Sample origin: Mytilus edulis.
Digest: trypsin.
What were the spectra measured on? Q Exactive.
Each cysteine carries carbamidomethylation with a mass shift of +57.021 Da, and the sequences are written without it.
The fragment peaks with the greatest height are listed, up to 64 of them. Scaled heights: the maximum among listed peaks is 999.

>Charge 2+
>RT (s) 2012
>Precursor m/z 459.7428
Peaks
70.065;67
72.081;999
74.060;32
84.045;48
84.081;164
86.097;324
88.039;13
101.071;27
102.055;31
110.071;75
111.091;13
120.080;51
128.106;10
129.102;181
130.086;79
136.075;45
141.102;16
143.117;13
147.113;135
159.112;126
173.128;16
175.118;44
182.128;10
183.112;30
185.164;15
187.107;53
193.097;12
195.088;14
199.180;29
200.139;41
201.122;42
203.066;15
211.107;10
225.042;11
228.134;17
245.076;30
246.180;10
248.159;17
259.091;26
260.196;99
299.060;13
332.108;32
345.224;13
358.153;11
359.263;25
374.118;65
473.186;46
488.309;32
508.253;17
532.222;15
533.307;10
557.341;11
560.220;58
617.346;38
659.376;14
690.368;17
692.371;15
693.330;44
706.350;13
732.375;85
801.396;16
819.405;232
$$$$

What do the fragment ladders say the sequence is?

The precursor is at m/z 459.7428, its charge is 2+, and its neutral mass is 917.471 Da.

With water plus a proton (19.018) as the starting point, the y ladder from the C-terminus reads:
y1 147.113: +128.095 = K
y2 260.196: +113.083 = L/I
y3 359.263: +99.067 = V
y4 488.309: +129.046 = E
y5 617.346: +129.037 = E
y6 732.375: +115.029 = D
y7 819.405: +87.030 = S
Subtracting the last y ion from MH+: 99.07 = V

The b-ion series, read from the N-terminus, with a start of 1.007 (one proton):
b2 187.107: +186.100 = possibly S + V
b(n) 560.220: +373.113 = a stretch that the mass alone does not identify
Gap between the last b ion and the whole peptide (MH+, less water): 340.25 = a stretch that the mass alone does not identify

The assignment is VSDEEVIK, and calculation gives its mass as 917.471 Da. Note that the steps do not separate L from I.

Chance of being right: 0.99
Peak identities:
- 147.113: y1
- 260.196: y2
- 359.263: y3
- 488.309: y4
- 617.346: y5
- 732.375: y6
- 819.405: y7
- 187.107: b2
- 560.220: b5
- 129.102: y1-H2O
- 130.086: y1-NH3
- 801.396: y7-H2O
- 159.112: a2
- 532.222: a5
- 203.066: internal-SD
- 245.076: internal-DE
- 259.091: internal-EE
- 332.108: internal-SDE
- 374.118: internal-DEE
- 473.186: internal-DEEV
- 72.081: V immonium
- 84.045: E-H2O immonium
- 84.081: K-NH3 immonium
- 86.097: L/I immonium
- 88.039: D immonium
- 102.055: E immonium